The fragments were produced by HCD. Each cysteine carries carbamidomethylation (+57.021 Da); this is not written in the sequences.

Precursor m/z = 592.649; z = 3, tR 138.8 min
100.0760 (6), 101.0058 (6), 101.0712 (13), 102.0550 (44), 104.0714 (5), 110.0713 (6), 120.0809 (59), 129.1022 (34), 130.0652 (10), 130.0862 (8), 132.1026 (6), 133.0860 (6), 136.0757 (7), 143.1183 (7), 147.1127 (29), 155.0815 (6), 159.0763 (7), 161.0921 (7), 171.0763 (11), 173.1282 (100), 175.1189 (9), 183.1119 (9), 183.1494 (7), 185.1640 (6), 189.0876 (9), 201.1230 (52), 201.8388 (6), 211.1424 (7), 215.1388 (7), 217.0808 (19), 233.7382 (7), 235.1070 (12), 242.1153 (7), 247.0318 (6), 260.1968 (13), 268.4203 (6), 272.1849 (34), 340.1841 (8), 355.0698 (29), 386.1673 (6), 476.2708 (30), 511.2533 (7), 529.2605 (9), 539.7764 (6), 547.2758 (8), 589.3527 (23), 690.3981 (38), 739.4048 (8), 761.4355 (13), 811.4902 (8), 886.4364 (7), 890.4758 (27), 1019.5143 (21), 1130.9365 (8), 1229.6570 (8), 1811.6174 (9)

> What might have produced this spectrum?
TVTSASPLEEATLSELK
Probability: 0.99

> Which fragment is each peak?
147.1127: y1 | 260.1968: y2 | 476.2708: y4 | 589.3527: y5 | 690.3981: y6 | 761.4355: y7 | 890.4758: y8 | 1019.5143: y9 | 1229.6570: y11 | 201.1230: b2 | 547.2758: b6 | 886.4364: b9 | 129.1022: y1-H2O | 130.0862: y1-NH3 | 183.1119: b2-H2O | 529.2605: b6-H2O | 739.4048: b8-H2O | 173.1282: a2 | 159.0763: int SA | 161.0921: int TS-CO | 171.0763: int TS-H2O | 183.1494: int PL-CO | 189.0876: int TS | 211.1424: int PL | 215.1388: int TL | 217.0808: int SE | 340.1841: int PLE | 102.0550: immonium E